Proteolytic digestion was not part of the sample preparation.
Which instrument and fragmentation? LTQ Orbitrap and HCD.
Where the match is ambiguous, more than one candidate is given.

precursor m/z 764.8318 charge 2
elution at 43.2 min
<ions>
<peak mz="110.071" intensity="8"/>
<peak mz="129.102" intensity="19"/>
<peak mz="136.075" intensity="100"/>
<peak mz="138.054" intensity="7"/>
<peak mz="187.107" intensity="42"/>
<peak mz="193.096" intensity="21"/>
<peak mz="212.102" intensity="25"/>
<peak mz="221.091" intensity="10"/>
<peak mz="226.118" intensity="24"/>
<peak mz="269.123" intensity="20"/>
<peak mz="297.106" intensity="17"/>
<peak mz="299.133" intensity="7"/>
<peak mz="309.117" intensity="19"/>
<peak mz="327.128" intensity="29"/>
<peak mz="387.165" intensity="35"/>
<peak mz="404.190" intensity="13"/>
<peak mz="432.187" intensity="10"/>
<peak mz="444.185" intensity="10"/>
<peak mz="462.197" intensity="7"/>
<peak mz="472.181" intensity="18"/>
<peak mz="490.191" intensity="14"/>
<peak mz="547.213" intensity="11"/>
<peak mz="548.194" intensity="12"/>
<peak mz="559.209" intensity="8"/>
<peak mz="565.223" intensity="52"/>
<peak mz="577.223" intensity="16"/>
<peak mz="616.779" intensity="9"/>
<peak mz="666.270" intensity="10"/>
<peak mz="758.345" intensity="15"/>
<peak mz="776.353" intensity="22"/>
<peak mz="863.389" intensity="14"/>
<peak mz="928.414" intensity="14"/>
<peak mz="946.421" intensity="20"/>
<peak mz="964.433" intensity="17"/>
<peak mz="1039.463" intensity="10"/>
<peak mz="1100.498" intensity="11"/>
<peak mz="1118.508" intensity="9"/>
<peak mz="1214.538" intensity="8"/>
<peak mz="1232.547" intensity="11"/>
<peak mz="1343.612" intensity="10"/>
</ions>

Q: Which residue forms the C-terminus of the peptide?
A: That is aspartate (D).

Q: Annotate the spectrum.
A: 297.106 = y2; 565.223 = y5; 666.270 = y6; 1039.463 = y10; 327.128 = b4; 490.191 = b5; 577.223 = b6; 776.353 = b8; 863.389 = b9; 964.433 = b10; 1232.547 = b13; 616.779 = b13(2+); 547.213 = y5-H2O; 548.194 = y5-NH3; 309.117 = b4-H2O; 472.181 = b5-H2O; 559.209 = b6-H2O; 758.345 = b8-H2O; 946.421 = b10-H2O; 1214.538 = b13-H2O; 299.133 = a4; 462.197 = a5; 193.096 = int(GY-CO); 212.102 = int(PN); 221.091 = int(GY); 269.123 = int(PNG); 432.187 = int(PNGY); 136.075 = imm(Y)

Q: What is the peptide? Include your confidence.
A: {"[-17.0265]-QGGTYSKASTPNGYD": "98%"}

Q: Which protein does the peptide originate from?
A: Fibrinogen gamma chain (FGG, P02679), residues 376 to 390.